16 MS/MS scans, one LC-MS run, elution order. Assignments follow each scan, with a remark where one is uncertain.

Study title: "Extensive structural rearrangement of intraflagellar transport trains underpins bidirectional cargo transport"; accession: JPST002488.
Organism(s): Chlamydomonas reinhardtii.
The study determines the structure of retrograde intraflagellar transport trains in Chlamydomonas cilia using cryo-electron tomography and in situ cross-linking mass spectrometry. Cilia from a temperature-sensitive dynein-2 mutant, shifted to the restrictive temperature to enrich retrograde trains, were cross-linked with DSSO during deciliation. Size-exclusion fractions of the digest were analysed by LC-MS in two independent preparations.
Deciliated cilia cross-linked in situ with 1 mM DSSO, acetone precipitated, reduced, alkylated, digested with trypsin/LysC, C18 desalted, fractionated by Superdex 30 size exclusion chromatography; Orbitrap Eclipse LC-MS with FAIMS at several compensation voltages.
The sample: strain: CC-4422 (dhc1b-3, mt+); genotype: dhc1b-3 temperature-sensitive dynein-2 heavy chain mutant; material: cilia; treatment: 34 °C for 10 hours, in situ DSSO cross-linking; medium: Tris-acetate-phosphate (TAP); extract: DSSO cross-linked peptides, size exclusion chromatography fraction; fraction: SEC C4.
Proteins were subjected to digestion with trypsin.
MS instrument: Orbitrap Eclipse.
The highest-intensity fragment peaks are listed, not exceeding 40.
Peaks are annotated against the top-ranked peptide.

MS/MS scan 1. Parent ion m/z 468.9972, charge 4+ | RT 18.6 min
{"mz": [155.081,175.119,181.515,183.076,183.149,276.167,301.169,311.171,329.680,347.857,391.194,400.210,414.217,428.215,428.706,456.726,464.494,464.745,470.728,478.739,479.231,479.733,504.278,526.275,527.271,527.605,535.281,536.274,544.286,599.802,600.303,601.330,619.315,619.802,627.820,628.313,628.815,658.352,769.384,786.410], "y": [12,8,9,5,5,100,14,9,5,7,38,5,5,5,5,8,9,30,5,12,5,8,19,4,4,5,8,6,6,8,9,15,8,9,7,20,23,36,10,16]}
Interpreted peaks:
  175.119 y(1)
  276.167 y(2)
  391.194 y(3)
  504.278 y(4)
  601.330 y(5)
  301.169 y(5)^2
  658.352 y(6)
  329.680 y(6)^2
  786.410 y(7)
  544.286 b(11)^2
  769.384 y(7)-17
  183.076 b(2)-17
  428.215 b(9)-18^2
  428.706 b(9)-17^2
  478.739 b(10)-18^2
  479.231 b(10)-17^2
  535.281 b(11)-18^2
  599.802 b(12)-17^2
  627.820 b(13)-18^2
  628.313 b(13)-17^2
  464.494 p-18^4
  464.745 p-17^4
  155.081 int(GP)
  600.303 b(12)-17^2 iso1
  628.815 b(13)-17^2 iso1
Peptide call: QAGVSHVGHTLQGPIDTR
Confidence: 0.90
PTMs: none; Theoretical neutral mass: 1871.9602 Da; Precursor mass error: -0.3 ppm; Bonds covered: 7 of 17; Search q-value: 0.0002

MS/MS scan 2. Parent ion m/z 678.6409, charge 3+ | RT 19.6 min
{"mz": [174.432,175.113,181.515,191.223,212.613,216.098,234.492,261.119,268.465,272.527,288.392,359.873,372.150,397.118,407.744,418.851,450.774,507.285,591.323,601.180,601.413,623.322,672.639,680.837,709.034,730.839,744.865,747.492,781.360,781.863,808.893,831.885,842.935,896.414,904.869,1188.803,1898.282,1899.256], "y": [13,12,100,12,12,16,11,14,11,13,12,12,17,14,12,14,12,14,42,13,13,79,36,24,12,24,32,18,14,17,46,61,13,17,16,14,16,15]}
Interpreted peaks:
  730.839 y(13)^2
  781.360 y(14)^2
  831.885 y(15)^2
  372.150 b(4)
  216.098 a(3)
  672.639 p-18^3
  781.863 y(14)^2 iso1
Peptide call: GGEQTTTM(+15.99)VHSDEGAELQK
Confidence: 0.60

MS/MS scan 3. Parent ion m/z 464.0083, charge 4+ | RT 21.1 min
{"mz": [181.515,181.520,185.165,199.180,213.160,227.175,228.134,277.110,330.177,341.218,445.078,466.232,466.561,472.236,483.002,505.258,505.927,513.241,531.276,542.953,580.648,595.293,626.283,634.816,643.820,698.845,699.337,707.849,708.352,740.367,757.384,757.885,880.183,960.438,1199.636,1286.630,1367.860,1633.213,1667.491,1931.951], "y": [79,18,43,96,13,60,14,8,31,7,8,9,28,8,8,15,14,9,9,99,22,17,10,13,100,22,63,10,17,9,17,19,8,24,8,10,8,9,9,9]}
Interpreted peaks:
  330.177 y(6)^2
  960.438 y(9)
  595.293 y(11)^2
  1286.630 y(12)
  643.820 y(12)^2
  707.849 y(13)^2
  472.236 y(13)^3
  757.384 y(14)^2
  505.258 y(14)^3
  542.953 y(15)^3
  580.648 y(16)^3
  227.175 b(2)
  634.816 y(12)-18^2
  698.845 y(13)-18^2
  699.337 y(13)-17^2
  199.180 a(2)
  185.165 int(LV-28)
  213.160 int(LV)
  228.134 int(VQ)
  341.218 int(LVQ)
  757.885 y(14)^2 iso1
Peptide call: LLLVQPTKGEDGRPSDK
Confidence: 0.99
PTMs: none; Theoretical neutral mass: 1852.0054 Da; Precursor mass error: -0.7 ppm; Bonds covered: 8 of 16; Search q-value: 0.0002

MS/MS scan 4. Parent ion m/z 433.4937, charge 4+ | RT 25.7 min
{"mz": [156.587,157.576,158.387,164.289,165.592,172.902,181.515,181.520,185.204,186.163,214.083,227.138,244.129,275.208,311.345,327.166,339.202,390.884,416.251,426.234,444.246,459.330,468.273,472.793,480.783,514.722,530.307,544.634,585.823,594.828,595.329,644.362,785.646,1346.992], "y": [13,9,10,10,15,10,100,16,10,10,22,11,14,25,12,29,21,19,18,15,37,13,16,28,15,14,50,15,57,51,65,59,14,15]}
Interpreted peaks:
  275.208 y(2)
  459.330 y(4)
  472.793 y(8)^2
  530.307 y(9)^2
  594.828 y(10)^2
  644.362 y(11)^2
  544.634 y(15)^3
  244.129 b(3)
  444.246 b(5)
  585.823 y(10)-18^2
  426.234 b(5)-18
  416.251 a(5)
  595.329 y(10)^2 iso1
Peptide call: VGSSLVEDDKIELAKK
Confidence: 0.99
PTMs: none; Theoretical neutral mass: 1729.9462 Da; Precursor mass error: -0.3 ppm; Bonds covered: 8 of 15; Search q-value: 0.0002

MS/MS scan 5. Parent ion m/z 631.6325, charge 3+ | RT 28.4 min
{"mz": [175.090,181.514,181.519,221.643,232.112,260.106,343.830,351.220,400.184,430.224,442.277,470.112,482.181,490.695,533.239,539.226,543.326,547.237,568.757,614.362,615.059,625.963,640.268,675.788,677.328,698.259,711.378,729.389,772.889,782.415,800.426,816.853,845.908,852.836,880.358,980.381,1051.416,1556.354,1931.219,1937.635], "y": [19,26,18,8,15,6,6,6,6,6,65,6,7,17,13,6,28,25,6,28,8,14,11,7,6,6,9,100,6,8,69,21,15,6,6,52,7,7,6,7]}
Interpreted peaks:
  442.277 y(4)
  221.643 y(4)^2
  543.326 y(5)
  614.362 y(6)
  729.389 y(7)
  800.426 y(8)
  845.908 y(16)^2
  980.381 b(9)
  490.695 b(9)^2
  547.237 b(10)^2
  640.268 b(12)^2
  675.788 b(13)^2
  711.378 y(7)-18
  782.415 y(8)-18
  482.181 b(9)-17^2
  175.090 a(2)
  625.963 p-17^3
Peptide call: AMM(+15.99)DEKGSNIADATPVAR
Confidence: 0.85
PTMs: oxidation on M3; Theoretical neutral mass: 1891.8768 Da; Precursor mass error: -0.6 ppm; Bonds covered: 7 of 17; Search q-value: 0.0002

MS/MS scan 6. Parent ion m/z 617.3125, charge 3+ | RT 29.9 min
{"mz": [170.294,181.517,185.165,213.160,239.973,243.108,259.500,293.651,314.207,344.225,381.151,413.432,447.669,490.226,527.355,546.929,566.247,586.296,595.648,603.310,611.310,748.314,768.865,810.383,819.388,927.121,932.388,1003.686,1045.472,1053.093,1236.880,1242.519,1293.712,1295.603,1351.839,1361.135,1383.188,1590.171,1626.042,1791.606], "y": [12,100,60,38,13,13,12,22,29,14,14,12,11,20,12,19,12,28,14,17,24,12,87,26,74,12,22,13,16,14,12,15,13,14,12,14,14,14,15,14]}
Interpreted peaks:
  586.296 y(5)
  293.651 y(5)^2
  932.388 y(8)
  1045.472 y(9)
  768.865 y(14)^2
  819.388 y(15)^2
  213.160 b(2)
  314.207 b(3)
  810.383 y(15)-18^2
  185.165 a(2)
  611.310 p-18^3
Peptide call: VLTPGSHILEGC(+57.02)PEGQR
Confidence: 0.90
PTMs: carbamidomethylation on C12; Theoretical neutral mass: 1848.9152 Da; Precursor mass error: +0.2 ppm; Bonds covered: 5 of 16; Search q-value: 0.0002

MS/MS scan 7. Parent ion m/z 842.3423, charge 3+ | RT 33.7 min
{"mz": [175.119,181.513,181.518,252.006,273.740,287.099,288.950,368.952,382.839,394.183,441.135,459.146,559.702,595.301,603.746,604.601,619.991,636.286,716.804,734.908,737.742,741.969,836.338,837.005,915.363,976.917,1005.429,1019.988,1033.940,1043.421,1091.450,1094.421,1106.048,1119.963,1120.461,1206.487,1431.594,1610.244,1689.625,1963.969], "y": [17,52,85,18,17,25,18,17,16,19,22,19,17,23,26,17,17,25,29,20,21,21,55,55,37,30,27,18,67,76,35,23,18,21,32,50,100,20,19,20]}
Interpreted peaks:
  175.119 y(1)
  595.301 y(4)
  915.363 y(6)
  1043.421 y(8)
  1206.487 y(9)
  603.746 y(9)^2
  1431.594 y(12)
  976.917 y(18)^2
  1005.429 y(19)^2
  1033.940 y(20)^2
  1091.450 y(21)^2
  1119.963 y(22)^2
  287.099 b(4)
  459.146 b(6)
  1094.421 b(14)
  441.135 b(6)-18
  836.338 p-18^3
  394.183 int(GAHQ)
  1120.461 y(22)^2 iso1
Peptide call: GGGDGDGGGAGAHQPGAYGAC(+57.02)C(+57.02)C(+57.02)LFR
Confidence: 0.90
PTMs: carbamidomethylation on C21, carbamidomethylation on C22 and carbamidomethylation on C23; Theoretical neutral mass: 2524.0067 Da; Precursor mass error: -0.6 ppm; Bonds covered: 11 of 25; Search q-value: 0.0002

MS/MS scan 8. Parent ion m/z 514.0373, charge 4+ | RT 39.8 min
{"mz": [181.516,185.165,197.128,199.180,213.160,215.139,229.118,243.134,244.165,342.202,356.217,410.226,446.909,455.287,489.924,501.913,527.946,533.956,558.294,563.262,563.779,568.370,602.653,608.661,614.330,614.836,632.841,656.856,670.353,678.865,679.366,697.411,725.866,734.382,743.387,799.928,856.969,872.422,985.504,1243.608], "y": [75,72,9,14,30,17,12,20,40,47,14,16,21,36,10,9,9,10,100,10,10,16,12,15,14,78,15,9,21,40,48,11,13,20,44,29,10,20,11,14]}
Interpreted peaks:
  244.165 y(2)
  558.294 y(10)^2
  614.836 y(11)^2
  410.226 y(11)^3
  678.865 y(12)^2
  743.387 y(13)^2
  799.928 y(14)^2
  614.330 y(16)^3
  213.160 b(2)
  342.202 b(3)
  455.287 b(4)
  568.370 b(5)
  697.411 b(6)
  670.353 y(12)-17^2
  734.382 y(13)-18^2
  185.165 a(2)
  215.139 int(EL-28)
  229.118 int(VE)
  243.134 int(EL)
  356.217 int(ELL)
  679.366 y(12)^2 iso1
Peptide call: LVELLEQINEREGASKPK
Confidence: 0.90
PTMs: none; Theoretical neutral mass: 2052.1215 Da; Precursor mass error: -0.7 ppm; Bonds covered: 8 of 17; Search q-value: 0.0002

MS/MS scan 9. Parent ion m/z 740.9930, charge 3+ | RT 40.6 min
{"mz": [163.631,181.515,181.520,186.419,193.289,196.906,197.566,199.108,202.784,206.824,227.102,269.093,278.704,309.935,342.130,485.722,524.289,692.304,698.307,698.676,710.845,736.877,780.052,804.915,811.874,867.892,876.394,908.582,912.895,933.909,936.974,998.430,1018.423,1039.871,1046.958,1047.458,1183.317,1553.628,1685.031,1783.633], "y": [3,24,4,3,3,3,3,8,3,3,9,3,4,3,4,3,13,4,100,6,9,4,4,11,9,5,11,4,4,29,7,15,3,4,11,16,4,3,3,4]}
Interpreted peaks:
  524.289 y(9)^2
  710.845 y(12)^2
  811.874 y(14)^2
  876.394 y(15)^2
  933.909 y(16)^2
  998.430 y(17)^2
  1046.958 y(18)^2
  698.307 y(18)^3
  342.130 int(PED)
  1047.458 y(18)^2 iso1
Peptide call: GAPEDESDEEDDRVGALFNR
Confidence: 0.90
PTMs: none; Theoretical neutral mass: 2219.9567 Da; Precursor mass error: +0.2 ppm; Bonds covered: 7 of 19; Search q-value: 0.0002

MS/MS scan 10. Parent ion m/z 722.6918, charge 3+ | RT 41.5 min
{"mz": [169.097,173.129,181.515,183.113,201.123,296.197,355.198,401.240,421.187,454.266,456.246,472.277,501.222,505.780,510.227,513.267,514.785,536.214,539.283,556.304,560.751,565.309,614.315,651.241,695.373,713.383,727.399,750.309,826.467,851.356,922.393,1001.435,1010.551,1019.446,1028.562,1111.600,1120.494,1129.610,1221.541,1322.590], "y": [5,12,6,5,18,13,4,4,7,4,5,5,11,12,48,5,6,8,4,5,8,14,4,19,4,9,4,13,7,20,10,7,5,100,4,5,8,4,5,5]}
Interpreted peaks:
  421.187 y(3)
  536.214 y(4)
  651.241 y(5)
  750.309 y(6)
  851.356 y(7)
  922.393 y(8)
  1019.446 y(9)
  510.227 y(9)^2
  1120.494 y(10)
  560.751 y(10)^2
  1221.541 y(11)
  1322.590 y(12)
  201.123 b(2)
  401.240 b(4)
  472.277 b(5)
  1001.435 y(9)-18
  501.222 y(9)-18^2
  183.113 b(2)-18
  296.197 b(3)-18
  454.266 b(5)-18
  713.383 b(8)-18
  826.467 b(9)-18
  1028.562 b(11)-18
  1129.610 b(12)-18
  173.129 a(2)
  169.097 int(PA)
Peptide call: VTLSATGTITTTPATVDDC(+57.02)NK
Confidence: 0.99
PTMs: carbamidomethylation on C19; Theoretical neutral mass: 2165.0522 Da; Precursor mass error: +0.6 ppm; Bonds covered: 13 of 20; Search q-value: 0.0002

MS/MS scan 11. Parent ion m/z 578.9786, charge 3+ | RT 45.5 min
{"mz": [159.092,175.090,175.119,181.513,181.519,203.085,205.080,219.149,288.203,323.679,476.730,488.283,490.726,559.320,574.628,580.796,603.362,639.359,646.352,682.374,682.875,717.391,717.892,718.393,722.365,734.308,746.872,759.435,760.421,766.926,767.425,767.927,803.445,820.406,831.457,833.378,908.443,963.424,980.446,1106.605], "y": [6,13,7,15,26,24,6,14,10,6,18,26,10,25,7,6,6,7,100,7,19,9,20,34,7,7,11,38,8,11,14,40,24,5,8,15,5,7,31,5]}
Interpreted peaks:
  175.119 y(1)
  603.362 y(5)
  718.393 y(6)
  717.391 y(14)^2
  766.926 y(15)^2
  203.085 b(2)
  175.090 a(2)
  767.425 y(15)^2 iso1
Peptide call: MAVASGLSTAKDLPAFR
Confidence: 0.90
PTMs: none; Theoretical neutral mass: 1733.9134 Da; Precursor mass error: +0.3 ppm; Bonds covered: 5 of 16; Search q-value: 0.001

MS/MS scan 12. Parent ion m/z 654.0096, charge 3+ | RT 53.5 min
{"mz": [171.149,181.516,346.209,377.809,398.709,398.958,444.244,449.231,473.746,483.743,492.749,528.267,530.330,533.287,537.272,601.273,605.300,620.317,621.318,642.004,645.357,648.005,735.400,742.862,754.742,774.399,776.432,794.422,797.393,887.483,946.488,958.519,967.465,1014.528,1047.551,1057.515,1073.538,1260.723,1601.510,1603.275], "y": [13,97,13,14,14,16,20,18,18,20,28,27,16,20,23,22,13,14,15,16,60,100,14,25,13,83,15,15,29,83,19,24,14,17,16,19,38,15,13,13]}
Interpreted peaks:
  346.209 y(3)
  530.330 y(5)
  645.357 y(6)
  774.399 y(7)
  887.483 y(8)
  444.244 y(8)^2
  958.519 y(9)
  1073.538 b(10)
  537.272 b(10)^2
  601.273 b(5)-17
  797.393 b(7)-17
  398.709 b(7)-18^2
  449.231 b(8)-18^2
  492.749 b(9)-18^2
  528.267 b(10)-18^2
  648.005 p-18^3
Peptide call: QFERGPVTSALEDALQAK
Confidence: 0.90
PTMs: none; Theoretical neutral mass: 1959.0062 Da; Precursor mass error: +0.4 ppm; Bonds covered: 6 of 17; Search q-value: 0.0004

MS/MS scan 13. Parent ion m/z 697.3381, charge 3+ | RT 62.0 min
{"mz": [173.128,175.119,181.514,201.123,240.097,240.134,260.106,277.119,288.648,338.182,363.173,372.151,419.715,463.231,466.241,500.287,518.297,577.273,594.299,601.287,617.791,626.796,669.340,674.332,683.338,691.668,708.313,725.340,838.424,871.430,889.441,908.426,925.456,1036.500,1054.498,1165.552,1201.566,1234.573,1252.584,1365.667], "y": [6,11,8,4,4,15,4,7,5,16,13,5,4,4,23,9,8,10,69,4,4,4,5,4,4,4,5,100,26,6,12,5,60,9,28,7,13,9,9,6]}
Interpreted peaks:
  175.119 y(1)
  338.182 y(2)
  466.241 y(3)
  594.299 y(4)
  725.340 y(5)
  363.173 y(5)^2
  838.424 y(6)
  419.715 y(6)^2
  925.456 y(7)
  463.231 y(7)^2
  1054.498 y(8)
  1201.566 y(9)
  601.287 y(9)^2
  518.297 b(4)
  889.441 b(7)
  1036.500 b(8)
  1165.552 b(9)
  1252.584 b(10)
  626.796 b(10)^2
  1365.667 b(11)
  683.338 b(11)^2
  577.273 y(4)-17
  708.313 y(5)-17
  908.426 y(7)-17
  240.134 b(2)-18
  500.287 b(4)-18
  871.430 b(7)-18
  1234.573 b(10)-18
  617.791 b(10)-18^2
  674.332 b(11)-18^2
  691.668 p-17^3
  173.128 int(SL-28)
  201.123 int(SL)
  260.106 int(MQ)
  277.119 int(FE)
  372.151 int(NEQ)
Peptide call: EKFLNEQFESLMQQYR
Confidence: 0.99
PTMs: none; Theoretical neutral mass: 2088.9939 Da; Precursor mass error: -0.7 ppm; Bonds covered: 10 of 15; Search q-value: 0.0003

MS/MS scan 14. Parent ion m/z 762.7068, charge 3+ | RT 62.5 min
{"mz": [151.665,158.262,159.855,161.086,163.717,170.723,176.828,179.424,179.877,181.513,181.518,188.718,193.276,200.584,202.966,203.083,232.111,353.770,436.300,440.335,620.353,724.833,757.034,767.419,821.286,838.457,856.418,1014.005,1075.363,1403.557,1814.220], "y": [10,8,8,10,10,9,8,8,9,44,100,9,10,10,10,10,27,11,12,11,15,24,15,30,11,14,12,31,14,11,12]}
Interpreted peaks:
  620.353 y(5)
  767.419 y(6)
  838.457 y(7)
  1014.005 y(20)^2
  724.833 b(15)^2
  232.111 a(2)
  757.034 p-17^3
Peptide call: C(+57.02)VDALAHVPGADGNAAFQGFLR
Confidence: 0.60

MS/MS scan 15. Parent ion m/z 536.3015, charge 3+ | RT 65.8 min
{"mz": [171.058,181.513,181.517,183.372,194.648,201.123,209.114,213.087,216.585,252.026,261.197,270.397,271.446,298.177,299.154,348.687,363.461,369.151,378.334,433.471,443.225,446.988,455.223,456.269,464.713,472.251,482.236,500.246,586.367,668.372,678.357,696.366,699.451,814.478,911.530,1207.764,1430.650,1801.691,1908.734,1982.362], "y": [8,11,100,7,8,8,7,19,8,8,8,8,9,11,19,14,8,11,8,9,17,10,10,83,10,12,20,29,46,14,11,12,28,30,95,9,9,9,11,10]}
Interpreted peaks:
  586.367 y(5)
  699.451 y(6)
  814.478 y(7)
  911.530 y(8)
  456.269 y(8)^2
  201.123 b(2)
  443.225 b(6)
  500.246 b(7)
  696.366 b(9)
  482.236 b(7)-18
  678.357 b(9)-18
  472.251 a(7)
  668.372 a(9)
  213.087 int(PD)
Peptide call: ISGGGAGPVPDIGQLLR
Confidence: 0.90
PTMs: none; Theoretical neutral mass: 1605.8839 Da; Precursor mass error: -0.7 ppm; Bonds covered: 7 of 16; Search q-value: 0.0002

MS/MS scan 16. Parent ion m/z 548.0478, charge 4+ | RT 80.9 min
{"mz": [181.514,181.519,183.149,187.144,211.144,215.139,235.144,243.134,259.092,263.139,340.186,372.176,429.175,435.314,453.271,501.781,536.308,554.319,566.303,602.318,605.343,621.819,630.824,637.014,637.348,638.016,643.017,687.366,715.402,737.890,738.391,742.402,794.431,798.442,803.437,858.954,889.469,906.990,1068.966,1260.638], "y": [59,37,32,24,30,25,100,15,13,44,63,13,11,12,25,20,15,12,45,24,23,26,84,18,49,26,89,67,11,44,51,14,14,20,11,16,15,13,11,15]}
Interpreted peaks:
  605.343 y(5)
  742.402 y(6)
  889.469 y(7)
  501.781 y(8)^2
  566.303 y(9)^2
  1260.638 y(10)
  630.824 y(10)^2
  687.366 y(11)^2
  737.890 y(12)^2
  794.431 y(13)^2
  858.954 y(14)^2
  643.017 y(16)^3
  263.139 b(2)
  602.318 b(5)
  715.402 b(6)
  621.819 y(10)-18^2
  798.442 b(7)-18
  235.144 a(2)
  183.149 int(PL-28)
  187.144 int(LT-28)
  211.144 int(PL)
  215.139 int(LT)
  243.134 int(LE)
  259.092 int(EE)
  340.186 int(PLE)
  372.176 int(LEE)
  453.271 int(PLEL)
  554.319 int(PLELT)
  738.391 y(12)^2 iso1
Peptide call: VYPLELTLEEIFHGC(+57.02)LKK
Confidence: 0.99
PTMs: carbamidomethylation on C15; Theoretical neutral mass: 2188.1602 Da; Precursor mass error: +0.9 ppm; Bonds covered: 11 of 17; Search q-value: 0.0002